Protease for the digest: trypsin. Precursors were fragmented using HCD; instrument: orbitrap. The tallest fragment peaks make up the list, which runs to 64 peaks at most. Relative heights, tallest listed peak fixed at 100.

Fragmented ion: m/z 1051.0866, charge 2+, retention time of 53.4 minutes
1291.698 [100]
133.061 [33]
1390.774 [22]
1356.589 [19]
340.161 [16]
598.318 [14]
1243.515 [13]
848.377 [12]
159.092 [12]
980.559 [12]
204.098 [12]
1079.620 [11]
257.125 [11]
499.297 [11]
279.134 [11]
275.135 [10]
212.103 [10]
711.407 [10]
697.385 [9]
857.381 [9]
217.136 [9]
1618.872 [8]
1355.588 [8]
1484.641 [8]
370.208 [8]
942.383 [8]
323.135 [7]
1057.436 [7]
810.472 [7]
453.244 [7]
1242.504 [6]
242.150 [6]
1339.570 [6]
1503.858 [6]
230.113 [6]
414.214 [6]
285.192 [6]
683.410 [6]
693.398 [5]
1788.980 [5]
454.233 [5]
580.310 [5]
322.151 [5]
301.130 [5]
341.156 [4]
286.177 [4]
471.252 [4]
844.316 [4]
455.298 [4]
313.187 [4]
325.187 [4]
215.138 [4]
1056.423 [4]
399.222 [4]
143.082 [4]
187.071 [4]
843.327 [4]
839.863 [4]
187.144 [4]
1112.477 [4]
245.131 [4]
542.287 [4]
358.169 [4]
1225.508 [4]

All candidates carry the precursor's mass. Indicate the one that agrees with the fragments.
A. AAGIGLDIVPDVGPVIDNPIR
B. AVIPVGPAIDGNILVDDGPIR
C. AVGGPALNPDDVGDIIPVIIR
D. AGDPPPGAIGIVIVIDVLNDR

Best fit: A

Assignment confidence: very strong
Peak assignments:
mz,ion
499.297,y4+
980.559,y9+
1079.620,y10+ +V
1291.698,y12+ +PD
1390.774,y13+ +V
1503.858,y14+ +I
1618.872,y15+ +D
1788.980,y17+ +GL
143.082,b2+ +AA
313.187,b4+ +GI
370.208,b5+ +G
598.318,b7+ +LD
711.407,b8+ +I
810.472,b9+ +V
580.310,b7-H2O+
693.398,b8-H2O+
285.192,a4+
683.410,a8+
242.150,int(AGI)
325.187,int(NPI)
399.222,int(IGLD)